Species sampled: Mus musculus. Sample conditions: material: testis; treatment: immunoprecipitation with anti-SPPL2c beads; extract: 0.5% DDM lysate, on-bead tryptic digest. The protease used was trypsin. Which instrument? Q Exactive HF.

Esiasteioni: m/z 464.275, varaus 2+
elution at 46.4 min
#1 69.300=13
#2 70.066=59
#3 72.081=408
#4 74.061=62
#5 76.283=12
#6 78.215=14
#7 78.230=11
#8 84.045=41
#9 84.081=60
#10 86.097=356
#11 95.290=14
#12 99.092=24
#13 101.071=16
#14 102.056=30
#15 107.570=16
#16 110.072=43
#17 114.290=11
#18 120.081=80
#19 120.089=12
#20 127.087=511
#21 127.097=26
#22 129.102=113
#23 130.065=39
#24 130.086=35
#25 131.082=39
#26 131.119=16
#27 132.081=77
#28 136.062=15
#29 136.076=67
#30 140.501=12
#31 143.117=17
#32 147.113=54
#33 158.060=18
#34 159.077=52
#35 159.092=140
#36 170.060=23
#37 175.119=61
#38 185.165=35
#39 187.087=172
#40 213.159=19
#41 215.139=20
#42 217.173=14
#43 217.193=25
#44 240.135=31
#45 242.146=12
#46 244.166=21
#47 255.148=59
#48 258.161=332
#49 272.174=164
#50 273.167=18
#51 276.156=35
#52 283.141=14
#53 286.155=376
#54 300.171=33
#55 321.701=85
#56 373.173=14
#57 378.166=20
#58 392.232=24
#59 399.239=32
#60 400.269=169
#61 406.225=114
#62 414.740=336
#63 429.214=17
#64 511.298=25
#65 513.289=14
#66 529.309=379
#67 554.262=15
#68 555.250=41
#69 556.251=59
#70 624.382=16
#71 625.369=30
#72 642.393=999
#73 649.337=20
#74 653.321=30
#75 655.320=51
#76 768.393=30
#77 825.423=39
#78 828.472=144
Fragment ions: 70.07 [immonium P], 72.08 [immonium V], 84.05 [immonium E-H2O], 84.08 [immonium K-NH3], 86.10 [immonium L/I], 102.06 [immonium E], 159.09 [immonium W], 175.12 [y1], 255.15 [y2-NH3], 258.16 [a2], 272.17 [y2], 286.16 [b2], 300.17 [WL internal], 321.70 [y5^2], 399.24 [b3], 400.27 [y3], 406.23 [y6-NH3^2], 414.74 [y6^2], 429.21 [WLE internal], 511.30 [y4-H2O], 529.31 [y4], 624.38 [y5-H2O], 625.37 [y5-NH3], 642.39 [y5], 828.47 [y6]
Assignment: VWLEKPR - secure, 99%
Modifications: none
Chemical formula: C44H70N12O10
Share of listed intensity explained: 67%
Cleavages seen: 6 of 6
Peptide ends: one end was not made by the enzyme